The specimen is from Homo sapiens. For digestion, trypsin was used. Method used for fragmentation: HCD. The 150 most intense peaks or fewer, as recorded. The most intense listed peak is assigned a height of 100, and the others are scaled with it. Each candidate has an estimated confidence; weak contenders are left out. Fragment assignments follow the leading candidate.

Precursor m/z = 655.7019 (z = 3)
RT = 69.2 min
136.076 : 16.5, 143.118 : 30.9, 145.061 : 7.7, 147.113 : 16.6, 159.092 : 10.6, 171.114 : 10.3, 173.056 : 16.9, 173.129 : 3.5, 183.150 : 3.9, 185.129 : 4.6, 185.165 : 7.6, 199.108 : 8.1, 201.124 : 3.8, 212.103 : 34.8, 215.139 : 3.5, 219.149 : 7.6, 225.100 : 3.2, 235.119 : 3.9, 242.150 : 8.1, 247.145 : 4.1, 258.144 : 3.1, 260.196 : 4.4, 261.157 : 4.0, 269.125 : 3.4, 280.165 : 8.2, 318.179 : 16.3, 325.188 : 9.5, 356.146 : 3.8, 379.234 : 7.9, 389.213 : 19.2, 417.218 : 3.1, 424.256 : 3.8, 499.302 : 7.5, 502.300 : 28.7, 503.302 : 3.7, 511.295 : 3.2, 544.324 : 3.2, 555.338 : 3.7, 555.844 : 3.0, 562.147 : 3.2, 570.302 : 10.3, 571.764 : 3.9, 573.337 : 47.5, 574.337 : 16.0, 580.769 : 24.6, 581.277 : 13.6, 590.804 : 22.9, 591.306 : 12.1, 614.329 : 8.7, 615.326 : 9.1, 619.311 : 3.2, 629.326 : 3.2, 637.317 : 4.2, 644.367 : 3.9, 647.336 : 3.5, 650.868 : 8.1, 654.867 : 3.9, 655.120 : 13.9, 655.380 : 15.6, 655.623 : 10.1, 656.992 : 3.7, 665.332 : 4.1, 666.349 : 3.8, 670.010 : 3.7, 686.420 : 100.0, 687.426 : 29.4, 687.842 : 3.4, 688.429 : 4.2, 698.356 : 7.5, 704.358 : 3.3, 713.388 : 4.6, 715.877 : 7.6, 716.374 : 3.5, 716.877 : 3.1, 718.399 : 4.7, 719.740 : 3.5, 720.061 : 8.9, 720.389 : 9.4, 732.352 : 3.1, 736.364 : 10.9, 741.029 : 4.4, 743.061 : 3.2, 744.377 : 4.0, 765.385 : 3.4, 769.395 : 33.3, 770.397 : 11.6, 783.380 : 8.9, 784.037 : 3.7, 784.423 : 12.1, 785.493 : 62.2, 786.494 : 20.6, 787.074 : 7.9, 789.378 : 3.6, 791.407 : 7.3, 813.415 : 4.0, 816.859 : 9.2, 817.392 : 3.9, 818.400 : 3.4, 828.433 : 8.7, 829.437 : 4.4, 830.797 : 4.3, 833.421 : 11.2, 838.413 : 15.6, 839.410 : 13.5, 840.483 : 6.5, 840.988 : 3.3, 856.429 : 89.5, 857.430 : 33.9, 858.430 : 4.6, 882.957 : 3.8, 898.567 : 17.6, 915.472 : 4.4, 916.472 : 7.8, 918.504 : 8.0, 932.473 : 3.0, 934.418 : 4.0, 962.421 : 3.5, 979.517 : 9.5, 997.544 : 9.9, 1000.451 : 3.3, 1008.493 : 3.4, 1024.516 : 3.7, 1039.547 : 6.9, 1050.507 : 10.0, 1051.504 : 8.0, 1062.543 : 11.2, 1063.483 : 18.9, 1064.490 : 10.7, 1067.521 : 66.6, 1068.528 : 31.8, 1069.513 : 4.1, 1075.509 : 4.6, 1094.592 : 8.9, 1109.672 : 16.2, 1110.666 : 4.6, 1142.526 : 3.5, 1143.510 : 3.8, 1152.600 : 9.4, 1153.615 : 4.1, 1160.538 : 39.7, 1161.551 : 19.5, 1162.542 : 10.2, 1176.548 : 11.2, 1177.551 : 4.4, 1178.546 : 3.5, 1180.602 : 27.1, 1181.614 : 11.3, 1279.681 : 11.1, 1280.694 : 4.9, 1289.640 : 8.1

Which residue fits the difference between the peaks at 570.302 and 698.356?
For a gap of 128.054, the match is glutamine (Q), with residue mass 128.059.

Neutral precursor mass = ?
1964.084 Da; that is (m/z − 1.00728) times 3.

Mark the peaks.
* 147.113 = y_1+
* 261.157 = y_2+
* 318.179 = y_3+
* 389.213 = y_4+
* 502.300 = y_5+
* 573.337 = y_6+
* 686.420 = y_7+
* 785.493 = y_8+
* 898.567 = y_9+
* 1109.672 = y_11+
* 555.338 = y_11++
* 840.483 = y_16++
* 173.056 = b_1+
* 570.302 = b_4+
* 698.356 = b_5+
* 769.395 = b_6+
* 856.429 = b_7+
* 1067.521 = b_9+
* 1180.602 = b_10+
* 590.804 = b_10++
* 1279.681 = b_11+
* 838.413 = b_7-H2O+
* 1050.507 = b_9-NH3+
* 145.061 = a_1+
* 258.144 = a_2+
* 828.433 = a_7+
* 185.129 = int. IA
* 212.103 = int. PN
* 242.150 = int. LQ
* 325.188 = int. PNI
* 424.256 = int. PNIV
* 503.302 = y_5+ isotope
* 555.844 = y_11++ isotope
* 574.337 = y_6+ isotope
* 591.306 = b_10++ isotope
* 687.426 = y_7+ isotope
* 688.429 = y_7+ 2nd isotope
* 770.397 = b_6+ isotope
* 786.494 = y_8+ isotope
* 829.437 = a_7+ isotope
* 839.410 = b_7-H2O+ isotope
* 840.988 = y_16++ isotope
* 857.430 = b_7+ isotope
* 858.430 = b_7+ 2nd isotope
* 1051.504 = b_9-NH3+ isotope
* 1068.528 = b_9+ isotope
* 1110.666 = y_11+ isotope
* 1181.614 = b_10+ isotope
* 1280.694 = b_11+ isotope

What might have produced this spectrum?
#1 (carb)-ELQRQASPNIVIALAGNK [confident]

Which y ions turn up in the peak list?
y1, y2, y3, y4, y5, y6, y7, y8, y9, y11 and y16.